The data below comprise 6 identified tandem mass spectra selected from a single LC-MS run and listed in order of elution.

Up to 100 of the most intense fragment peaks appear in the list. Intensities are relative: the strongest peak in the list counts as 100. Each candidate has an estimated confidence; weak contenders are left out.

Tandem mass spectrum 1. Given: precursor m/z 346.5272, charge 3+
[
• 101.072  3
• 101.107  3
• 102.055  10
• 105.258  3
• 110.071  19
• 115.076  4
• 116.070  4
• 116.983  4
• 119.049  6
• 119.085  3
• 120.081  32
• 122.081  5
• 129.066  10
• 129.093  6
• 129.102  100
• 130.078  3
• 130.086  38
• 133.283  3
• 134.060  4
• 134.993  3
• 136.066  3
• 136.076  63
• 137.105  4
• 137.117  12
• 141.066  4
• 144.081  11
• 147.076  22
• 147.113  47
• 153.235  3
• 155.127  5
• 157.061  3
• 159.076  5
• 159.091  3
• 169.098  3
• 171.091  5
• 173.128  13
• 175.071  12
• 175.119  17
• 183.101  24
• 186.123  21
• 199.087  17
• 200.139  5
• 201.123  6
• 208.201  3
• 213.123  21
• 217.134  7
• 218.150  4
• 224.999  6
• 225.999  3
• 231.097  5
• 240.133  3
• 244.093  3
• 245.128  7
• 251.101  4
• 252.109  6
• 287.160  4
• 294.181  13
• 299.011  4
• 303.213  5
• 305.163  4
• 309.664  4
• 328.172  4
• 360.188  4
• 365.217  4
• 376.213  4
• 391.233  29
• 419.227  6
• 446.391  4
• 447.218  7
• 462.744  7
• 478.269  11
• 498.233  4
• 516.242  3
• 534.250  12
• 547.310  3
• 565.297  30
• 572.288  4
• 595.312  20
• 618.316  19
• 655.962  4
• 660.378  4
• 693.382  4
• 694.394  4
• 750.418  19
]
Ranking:
- ISSGKSSPFK - confident, 99%
Mass error: +4.3 ppm
Explained intensity: 41%
Protein's organism: Homo sapiens
Residues the ladder does not order: G4-K5
Interpreted peaks: 101.107 (immonium K), 120.081 (immonium F), 129.102 (y1-H2O), 130.086 (y1-NH3), 147.113 (y1), 173.128 (a2), 201.123 (b2), 294.181 (y2), 360.188 (internal-SSGK), 391.233 (y3), 419.227 (y8++), 462.744 (y9++), 478.269 (y4), 565.297 (y5), 750.418 (y7)

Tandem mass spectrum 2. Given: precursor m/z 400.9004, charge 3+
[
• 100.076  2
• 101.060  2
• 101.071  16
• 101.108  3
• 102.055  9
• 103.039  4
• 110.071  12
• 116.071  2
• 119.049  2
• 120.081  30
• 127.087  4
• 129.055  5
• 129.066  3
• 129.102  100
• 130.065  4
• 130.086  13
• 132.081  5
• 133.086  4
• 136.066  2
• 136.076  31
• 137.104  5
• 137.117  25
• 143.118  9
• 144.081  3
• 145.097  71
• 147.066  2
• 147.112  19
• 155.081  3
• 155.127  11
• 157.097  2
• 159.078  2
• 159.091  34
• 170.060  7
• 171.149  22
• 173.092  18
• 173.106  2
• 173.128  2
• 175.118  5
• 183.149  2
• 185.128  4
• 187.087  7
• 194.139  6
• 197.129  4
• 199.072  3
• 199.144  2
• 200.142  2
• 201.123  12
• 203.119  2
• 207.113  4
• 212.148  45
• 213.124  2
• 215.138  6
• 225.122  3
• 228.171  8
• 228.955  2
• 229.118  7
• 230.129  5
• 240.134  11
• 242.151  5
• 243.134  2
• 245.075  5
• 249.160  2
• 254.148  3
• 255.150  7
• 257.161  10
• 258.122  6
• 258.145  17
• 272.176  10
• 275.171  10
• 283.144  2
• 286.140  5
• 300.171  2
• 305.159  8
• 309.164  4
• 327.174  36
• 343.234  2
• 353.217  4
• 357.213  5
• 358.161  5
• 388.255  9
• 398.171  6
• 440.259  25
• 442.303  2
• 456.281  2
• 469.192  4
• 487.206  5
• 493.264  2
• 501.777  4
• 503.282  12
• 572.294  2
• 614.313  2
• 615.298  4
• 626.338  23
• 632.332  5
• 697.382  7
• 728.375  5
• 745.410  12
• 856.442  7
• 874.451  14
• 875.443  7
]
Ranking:
- VVKELEDLQK - confident, 99%
Mass error: +2.7 ppm
Explained intensity: 31%
Protein's organism: Homo sapiens
Residues the ladder does not order: L5-E6
Interpreted peaks: 101.071 (immonium Q), 101.108 (immonium K), 102.055 (immonium E), 129.102 (y1-H2O), 130.086 (y1-NH3), 147.112 (y1), 171.149 (a2), 199.144 (b2), 257.161 (y2-H2O), 258.145 (y2-NH3), 275.171 (y2), 388.255 (y3), 456.281 (b4), 493.264 (y8-NH3++), 501.777 (y8++), 503.282 (y4), 614.313 (y5-H2O), 615.298 (y5-NH3), 728.375 (y6-NH3), 745.410 (y6), 856.442 (y7-H2O), 874.451 (y7)

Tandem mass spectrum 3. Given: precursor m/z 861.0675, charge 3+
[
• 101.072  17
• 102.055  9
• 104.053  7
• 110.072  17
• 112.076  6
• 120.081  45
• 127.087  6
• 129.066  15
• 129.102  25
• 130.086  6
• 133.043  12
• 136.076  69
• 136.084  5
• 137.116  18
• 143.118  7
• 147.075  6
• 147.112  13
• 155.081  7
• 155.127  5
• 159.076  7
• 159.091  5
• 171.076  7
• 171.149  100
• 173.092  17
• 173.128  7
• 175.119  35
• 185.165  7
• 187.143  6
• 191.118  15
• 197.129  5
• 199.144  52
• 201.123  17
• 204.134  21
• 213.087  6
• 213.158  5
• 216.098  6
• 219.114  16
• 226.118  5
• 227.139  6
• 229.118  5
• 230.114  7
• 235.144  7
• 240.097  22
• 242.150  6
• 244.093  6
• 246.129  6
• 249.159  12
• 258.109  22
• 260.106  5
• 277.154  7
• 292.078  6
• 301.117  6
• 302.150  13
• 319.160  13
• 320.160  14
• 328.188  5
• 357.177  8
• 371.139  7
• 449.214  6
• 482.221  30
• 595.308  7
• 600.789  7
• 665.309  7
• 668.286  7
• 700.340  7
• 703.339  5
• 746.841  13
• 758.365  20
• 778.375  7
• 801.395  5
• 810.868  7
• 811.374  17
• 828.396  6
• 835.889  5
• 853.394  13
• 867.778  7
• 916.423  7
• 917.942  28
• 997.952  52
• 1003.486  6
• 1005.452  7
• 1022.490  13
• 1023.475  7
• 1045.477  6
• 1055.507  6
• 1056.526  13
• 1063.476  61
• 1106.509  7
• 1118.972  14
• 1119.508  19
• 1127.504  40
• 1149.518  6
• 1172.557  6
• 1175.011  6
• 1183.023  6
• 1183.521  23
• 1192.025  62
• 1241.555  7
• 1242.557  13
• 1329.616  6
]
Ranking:
- VVEQMC[Carbamidomethyl]ITQYERESQAYYQR - confident, 99%
Mass error: +2.7 ppm
Explained intensity: 54%
Protein's organism: Homo sapiens
Residues the ladder does not order: I7-T8, R12-S14, A16-Q19
Interpreted peaks: 101.072 (immonium Q), 102.055 (immonium E), 104.053 (immonium M), 133.043 (immonium C(cam)), 136.076 (immonium Y), 171.149 (a2), 175.119 (y1), 199.144 (b2), 201.123 (internal-VE-CO), 216.098 (internal-SQ), 229.118 (internal-VE), 230.114 (internal-TQ), 240.097 (internal-EQ-H2O), 258.109 (internal-EQ), 260.106 (internal-QM), 292.078 (internal-MC[Carbamidomethyl]), 328.188 (b3), 357.177 (internal-VEQ), 449.214 (y3-NH3), 600.789 (y9++), 665.309 (y10++), 700.340 (y5), 746.841 (y11++), 810.868 (y12++), 811.374 (y6-NH3), 828.396 (y6), 917.942 (y14++), 997.952 (y15++), 1063.476 (y16++), 1127.504 (y17++), 1183.023 (y18-H2O++), 1183.521 (y18-NH3++), 1192.025 (y18++), 1241.555 (y19++), 1329.616 (y10)

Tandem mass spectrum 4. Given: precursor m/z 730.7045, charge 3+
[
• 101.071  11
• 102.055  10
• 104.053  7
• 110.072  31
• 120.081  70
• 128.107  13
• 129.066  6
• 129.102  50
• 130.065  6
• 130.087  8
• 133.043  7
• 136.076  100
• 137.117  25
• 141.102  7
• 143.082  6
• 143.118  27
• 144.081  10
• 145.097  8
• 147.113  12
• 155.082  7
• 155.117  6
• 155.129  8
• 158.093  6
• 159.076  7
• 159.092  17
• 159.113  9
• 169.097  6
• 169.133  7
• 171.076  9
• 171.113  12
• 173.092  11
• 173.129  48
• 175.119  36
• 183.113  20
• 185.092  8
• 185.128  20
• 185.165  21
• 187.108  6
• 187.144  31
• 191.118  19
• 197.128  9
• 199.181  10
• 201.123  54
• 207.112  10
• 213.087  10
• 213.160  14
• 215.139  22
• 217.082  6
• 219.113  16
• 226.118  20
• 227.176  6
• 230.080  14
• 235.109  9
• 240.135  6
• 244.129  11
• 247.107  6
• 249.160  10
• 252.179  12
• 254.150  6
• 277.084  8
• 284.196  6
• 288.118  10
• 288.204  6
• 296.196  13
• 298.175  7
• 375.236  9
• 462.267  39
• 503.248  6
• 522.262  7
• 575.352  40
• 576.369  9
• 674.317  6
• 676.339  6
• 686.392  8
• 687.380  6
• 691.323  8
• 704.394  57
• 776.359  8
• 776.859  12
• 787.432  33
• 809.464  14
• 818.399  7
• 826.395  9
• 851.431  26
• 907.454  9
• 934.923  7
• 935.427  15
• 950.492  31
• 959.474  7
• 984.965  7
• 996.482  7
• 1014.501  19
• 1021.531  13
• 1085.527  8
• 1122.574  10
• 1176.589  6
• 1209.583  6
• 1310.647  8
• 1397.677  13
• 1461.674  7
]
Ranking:
- VTITADKSTSTAYM[Oxidation]ELSSLR - confident, 99%
Mass error: +1.4 ppm
Explained intensity: 40%
Protein's organism: Homo sapiens
Residues the ladder does not order: V1-T2, I3-T11
Interpreted peaks: 102.055 (immonium E), 104.053 (immonium M), 136.076 (immonium Y), 158.093 (y1-NH3), 173.129 (a2), 175.119 (y1), 183.113 (b2-H2O), 201.123 (b2), 288.118 (internal-TAD), 288.204 (y2), 296.196 (b3-H2O), 375.236 (y3), 462.267 (y4), 575.352 (y5), 704.394 (y6), 787.432 (y7-CH4SO), 851.431 (y7), 950.492 (y8-CH4SO), 996.482 (y8-H2O), 1014.501 (y8), 1021.531 (y9-CH4SO), 1085.527 (y9), 1122.574 (y10-CH4SO)

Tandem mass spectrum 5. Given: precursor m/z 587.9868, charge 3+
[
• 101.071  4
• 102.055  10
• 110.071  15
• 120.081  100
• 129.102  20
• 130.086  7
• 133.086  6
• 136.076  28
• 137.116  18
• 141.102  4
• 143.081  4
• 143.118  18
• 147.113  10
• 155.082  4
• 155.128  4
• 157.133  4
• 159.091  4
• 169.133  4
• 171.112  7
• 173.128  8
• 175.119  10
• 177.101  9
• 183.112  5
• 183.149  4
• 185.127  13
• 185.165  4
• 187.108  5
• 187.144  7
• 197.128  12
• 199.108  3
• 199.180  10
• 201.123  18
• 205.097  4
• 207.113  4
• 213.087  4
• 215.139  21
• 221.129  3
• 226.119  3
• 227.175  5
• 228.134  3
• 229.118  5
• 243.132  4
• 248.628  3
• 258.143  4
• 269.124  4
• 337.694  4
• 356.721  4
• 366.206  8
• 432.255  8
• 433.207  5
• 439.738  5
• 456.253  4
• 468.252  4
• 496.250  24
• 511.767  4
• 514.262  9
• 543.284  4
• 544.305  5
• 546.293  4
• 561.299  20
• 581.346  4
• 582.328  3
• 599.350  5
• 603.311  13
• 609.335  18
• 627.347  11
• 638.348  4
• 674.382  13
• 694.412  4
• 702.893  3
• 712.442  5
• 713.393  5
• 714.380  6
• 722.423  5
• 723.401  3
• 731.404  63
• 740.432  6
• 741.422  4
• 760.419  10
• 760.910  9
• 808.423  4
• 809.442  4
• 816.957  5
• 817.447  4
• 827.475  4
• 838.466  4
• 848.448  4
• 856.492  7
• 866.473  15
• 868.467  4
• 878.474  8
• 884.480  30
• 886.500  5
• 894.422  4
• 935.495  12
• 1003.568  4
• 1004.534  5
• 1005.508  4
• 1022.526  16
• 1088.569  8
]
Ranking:
- ELDRLLSGFGLEREK - confident, 99%
Mass error: -2.0 ppm
Explained intensity: 69%
Protein's organism: Homo sapiens
Residues the ladder does not order: R13-E14
Interpreted peaks: 102.055 (a1), 120.081 (immonium F), 129.102 (y1-H2O), 130.086 (y1-NH3), 143.118 (internal-GL-CO), 147.113 (y1), 171.112 (internal-GL), 173.128 (internal-LS-CO), 177.101 (internal-GF-CO), 183.112 (internal-LS-H2O), 199.180 (internal-LL-CO), 201.123 (internal-LS), 205.097 (internal-GF), 215.139 (a2), 227.175 (internal-LL), 229.118 (internal-LD), 243.132 (b2), 248.628 (b4-H2O++), 258.143 (y2-H2O), 337.694 (y5++), 366.206 (y6++), 432.255 (y3), 439.738 (y7++), 456.253 (internal-GLER), 468.252 (y8++), 496.250 (b4-H2O), 511.767 (y9++), 514.262 (b4), 543.284 (y4-H2O), 561.299 (y4), 599.350 (a5), 609.335 (b5-H2O), 627.347 (b5), 674.382 (y5), 702.893 (y12++), 713.393 (y6-H2O), 714.380 (y6-NH3), 722.423 (b6-H2O), 723.401 (b6-NH3), 731.404 (y6), 740.432 (b6), 760.419 (y13++), 808.423 (b14++), 809.442 (b7-H2O), 816.957 (y14++), 856.492 (a8), 866.473 (b8-H2O), 878.474 (y7), 884.480 (b8), 935.495 (y8), 1005.508 (y9-NH3), 1022.526 (y9), 1088.569 (b10)

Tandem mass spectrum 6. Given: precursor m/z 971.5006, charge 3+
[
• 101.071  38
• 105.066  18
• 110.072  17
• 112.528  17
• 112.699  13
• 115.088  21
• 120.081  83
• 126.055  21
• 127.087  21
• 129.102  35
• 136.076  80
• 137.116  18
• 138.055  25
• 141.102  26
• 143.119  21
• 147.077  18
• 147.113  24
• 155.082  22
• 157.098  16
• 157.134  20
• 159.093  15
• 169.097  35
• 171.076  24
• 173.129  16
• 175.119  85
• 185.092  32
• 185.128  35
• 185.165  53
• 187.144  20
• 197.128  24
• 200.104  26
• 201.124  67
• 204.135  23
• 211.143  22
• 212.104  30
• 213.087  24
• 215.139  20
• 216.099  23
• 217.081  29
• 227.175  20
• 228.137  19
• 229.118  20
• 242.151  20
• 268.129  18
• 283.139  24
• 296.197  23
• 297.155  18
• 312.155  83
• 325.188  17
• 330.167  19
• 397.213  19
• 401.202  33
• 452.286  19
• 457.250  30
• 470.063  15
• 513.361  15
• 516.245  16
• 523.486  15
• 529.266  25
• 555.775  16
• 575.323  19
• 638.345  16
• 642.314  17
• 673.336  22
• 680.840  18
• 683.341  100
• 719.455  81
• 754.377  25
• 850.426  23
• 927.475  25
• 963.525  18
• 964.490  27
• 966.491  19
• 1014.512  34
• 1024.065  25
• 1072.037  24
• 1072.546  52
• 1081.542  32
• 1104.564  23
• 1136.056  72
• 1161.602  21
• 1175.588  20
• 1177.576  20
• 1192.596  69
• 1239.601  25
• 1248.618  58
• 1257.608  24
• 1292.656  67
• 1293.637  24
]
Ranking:
- DTLAQLQDC[Carbamidomethyl]FRLIEKAQQAPEGQPR - confident, 99%
Mass error: +6.5 ppm
Explained intensity: 35%
Protein's organism: Homo sapiens
Residues the ladder does not order: D1-T2, C9-K15, A16-Q18, P20-E21, G22-P24
Interpreted peaks: 101.071 (immonium Q), 120.081 (immonium F), 175.119 (y1), 217.081 (b2), 283.139 (internal-GQP), 297.155 (internal-QAP), 312.155 (b3-H2O), 330.167 (b3), 401.202 (b4), 457.250 (y4), 529.266 (b5), 683.341 (y6), 754.377 (y7), 1014.512 (y17++), 1072.037 (y18++), 1072.546 (y18++ iso1), 1081.542 (y10), 1136.056 (y19++), 1192.596 (y20++), 1248.618 (b22-NH3++)

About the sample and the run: The sample under study is from Homo sapiens. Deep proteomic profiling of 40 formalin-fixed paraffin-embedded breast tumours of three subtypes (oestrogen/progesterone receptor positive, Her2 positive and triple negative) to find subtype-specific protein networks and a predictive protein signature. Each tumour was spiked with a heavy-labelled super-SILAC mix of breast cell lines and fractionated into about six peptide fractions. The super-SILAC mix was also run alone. Experimental condition: material: breast tumour tissue (FFPE) spiked with super-SILAC mix. Protein digestion was performed with trypsin. The data were collected using HCD fragmentation.